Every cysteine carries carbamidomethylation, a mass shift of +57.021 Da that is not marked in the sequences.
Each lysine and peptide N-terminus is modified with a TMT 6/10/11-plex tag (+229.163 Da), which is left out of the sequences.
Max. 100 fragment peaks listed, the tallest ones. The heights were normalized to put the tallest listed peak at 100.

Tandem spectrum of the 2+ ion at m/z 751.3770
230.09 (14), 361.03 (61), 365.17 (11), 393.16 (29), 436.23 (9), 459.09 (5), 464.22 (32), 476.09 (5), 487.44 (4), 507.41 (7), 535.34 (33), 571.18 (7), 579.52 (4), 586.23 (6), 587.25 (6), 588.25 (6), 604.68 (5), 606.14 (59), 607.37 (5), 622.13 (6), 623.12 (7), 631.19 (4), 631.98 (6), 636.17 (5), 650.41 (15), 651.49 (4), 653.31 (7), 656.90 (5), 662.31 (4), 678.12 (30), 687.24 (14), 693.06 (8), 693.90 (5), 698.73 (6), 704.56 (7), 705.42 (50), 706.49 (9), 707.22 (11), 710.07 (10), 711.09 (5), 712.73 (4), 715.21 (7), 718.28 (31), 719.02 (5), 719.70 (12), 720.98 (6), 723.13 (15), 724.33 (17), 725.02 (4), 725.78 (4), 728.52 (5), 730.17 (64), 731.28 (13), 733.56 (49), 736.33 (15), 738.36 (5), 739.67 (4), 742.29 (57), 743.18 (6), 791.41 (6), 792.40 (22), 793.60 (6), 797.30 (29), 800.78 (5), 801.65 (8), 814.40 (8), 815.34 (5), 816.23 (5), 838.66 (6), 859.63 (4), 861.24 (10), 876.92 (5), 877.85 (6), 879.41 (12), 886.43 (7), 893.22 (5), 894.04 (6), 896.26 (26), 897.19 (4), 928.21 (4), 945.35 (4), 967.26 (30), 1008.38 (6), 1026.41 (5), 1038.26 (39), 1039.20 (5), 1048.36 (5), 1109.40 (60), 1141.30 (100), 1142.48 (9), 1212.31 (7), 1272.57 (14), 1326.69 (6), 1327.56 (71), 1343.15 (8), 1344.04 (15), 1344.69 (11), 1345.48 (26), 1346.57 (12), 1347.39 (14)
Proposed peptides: {"YAAAVSSFDADR": "99%"}
Chemical formula: C63[13C]4H101N16[15N]O22 | Theoretical neutral mass: 1500.7412 Da | Precursor mass error: -1.1 ppm | From protein: Lactase/phlorizin hydrolase (Lct, F8VPT3) | Neutral mass: 1500.739 Da | Order not fixed by the main ion series: A10-D11
Peak assignments: 1141.30 [b9+], 1327.56 [b11+], 361.03 [y3+], 1109.40 [y11+], 606.14 [b4+], 742.29 [parent-H2O++], 705.42 [b5+], 1038.26 [y10+], 535.34 [b3+], 464.22 [b2+], 967.26 [y9+], 393.16 [b1+], 797.30 [y7+], 896.26 [y8+], 792.40 [b6+], 687.24 [b5-H2O+], 879.41 [b7+], 365.17 [a1+], 861.24 [b7-H2O+], 710.07 [y6+], 436.23 [a2+], 1142.48 [b9+ iso1], 706.49 [b5+ iso1], 623.12 [y5+], 1008.38 [b8-H2O+], 588.25 [b4-H2O+], 711.09 [y6+ iso1], 1039.20 [y10+ iso1], 1026.41 [b8+], 476.09 [y4+], 459.09 [y4-NH3+], 897.19 [y8+ iso1]

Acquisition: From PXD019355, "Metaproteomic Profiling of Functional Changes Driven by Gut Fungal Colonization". The specimen is from Mus musculus. The sample: material: jejunal tissue. Digestion protease: trypsin. The fragmentation method was CID, and the measurements were made on Orbitrap Fusion Lumos. Fragment m/z values are accurate only to about 0.5.